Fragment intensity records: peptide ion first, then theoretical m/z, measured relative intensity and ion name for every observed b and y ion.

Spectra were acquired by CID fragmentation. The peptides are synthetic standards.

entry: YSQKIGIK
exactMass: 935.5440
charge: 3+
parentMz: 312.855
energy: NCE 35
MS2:
147.113	7 = y1
159.113	1 = y3^2+
215.655	7 = y4^2+
251.103	8 = b2
260.197	1 = y2
279.702	3 = y5^2+
317.218	9 = y3
343.732	17 = y6^2+
379.161	4 = b3
387.248	100 = y7^2+
430.302	4 = y4
507.256	2 = b4
558.397	2 = y5

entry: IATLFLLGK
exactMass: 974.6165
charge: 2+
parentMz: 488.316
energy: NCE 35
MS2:
185.128	19 = b2
204.134	6 = y2
286.176	6 = b3
317.218	6 = y3
396.255	10 = y7^2+
399.260	6 = b4
430.302	6 = y4
577.371	29 = y5
659.413	6 = b6
690.455	16 = y6
772.497	10 = b7
791.503	100 = y7
862.540	10 = y8

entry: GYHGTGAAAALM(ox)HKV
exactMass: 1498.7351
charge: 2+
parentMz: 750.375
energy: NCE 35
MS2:
246.181	3 = y2
358.151	14 = b3
383.240	6 = y3
415.172	3 = b4
485.741	2 = b11^2+
516.220	9 = b5
530.276	11 = y4
559.258	2 = b12^2+
571.803	4 = y12^2+
573.242	11 = b6
627.788	6 = b13^2+
640.332	66 = y13^2+
643.360	15 = y5
644.279	18 = b7
691.835	100 = b14^2+
714.397	15 = y6
715.316	30 = b8
721.864	4 = y14^2+
785.434	15 = y7
786.353	17 = b9
856.471	18 = y8
857.390	17 = b10
927.508	5 = y9
970.474	17 = b11
984.530	20 = y10
1085.577	11 = y11
1117.510	13 = b12
1142.599	28 = y12
1254.568	9 = b13

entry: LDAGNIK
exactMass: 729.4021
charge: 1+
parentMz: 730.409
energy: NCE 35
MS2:
229.118	4 = b2
260.197	11 = y2
357.177	24 = b4
374.240	21 = y3
471.220	33 = b5
502.298	11 = y5
584.304	15 = b6
617.325	100 = y6

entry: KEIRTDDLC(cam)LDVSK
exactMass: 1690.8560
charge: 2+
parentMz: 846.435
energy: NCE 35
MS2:
333.213	16 = y3
371.229	2 = b3
448.240	9 = y4
486.261	4 = b8^2+
527.330	5 = b4
561.324	7 = y5
566.277	5 = b9^2+
583.274	1 = y10^2+
622.819	4 = b10^2+
628.378	4 = b5
661.324	2 = y11^2+
680.332	44 = b11^2+
717.867	100 = y12^2+
721.355	12 = y6
729.867	33 = b12^2+
743.405	38 = b6
773.383	25 = b13^2+
782.388	31 = y13^2+
834.439	29 = y7
858.432	51 = b7
949.466	24 = y8
971.516	12 = b8
1064.493	2 = y9
1131.546	5 = b9
1165.541	5 = y10
1244.630	11 = b10
1321.642	1 = y11
1359.657	46 = b11
1434.726	5 = y12
1458.726	21 = b12
1545.758	4 = b13
1563.768	2 = y13

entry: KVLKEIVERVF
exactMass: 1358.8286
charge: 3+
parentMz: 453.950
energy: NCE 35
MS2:
166.086	19 = y1
211.132	5 = y3^2+
228.171	1 = b2
299.700	1 = b5^2+
325.187	7 = y5^2+
341.255	6 = b3
356.242	5 = b6^2+
381.729	4 = y6^2+
405.776	3 = b7^2+
421.256	7 = y3
446.250	1 = y7^2+
469.350	4 = b4
470.297	6 = b8^2+
510.298	5 = y8^2+
548.348	3 = b9^2+
550.298	34 = y4
566.840	33 = y9^2+
597.882	100 = b10^2+
598.392	99 = b5
616.374	46 = y10^2+
649.367	27 = y5
711.476	1 = b6
762.451	5 = y6
891.493	4 = y7

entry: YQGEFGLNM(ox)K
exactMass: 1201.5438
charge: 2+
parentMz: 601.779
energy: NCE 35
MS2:
292.129	29 = b2
294.148	2 = y2
349.151	3 = b3
408.191	10 = y3
478.193	10 = b4
520.247	5 = y9^2+
521.275	3 = y4
578.297	12 = y5
625.262	2 = b5
682.283	1 = b6
725.365	23 = y6
795.367	7 = b7
854.408	4 = y7
909.410	2 = b8
911.429	100 = y8
1056.446	2 = b9

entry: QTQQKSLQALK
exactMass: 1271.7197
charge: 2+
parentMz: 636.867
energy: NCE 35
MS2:
563.814	67 = b10^2+
572.377	100 = y5
614.326	67 = b5
659.409	67 = y6
787.504	67 = y7

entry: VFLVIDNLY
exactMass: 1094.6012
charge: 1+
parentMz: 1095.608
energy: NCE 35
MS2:
360.228	2 = b3
459.297	3 = b4
572.381	10 = b5
637.319	6 = y5
687.408	5 = b6
736.388	3 = y6
801.451	26 = b7
849.472	3 = y7
914.535	100 = b8
996.540	3 = y8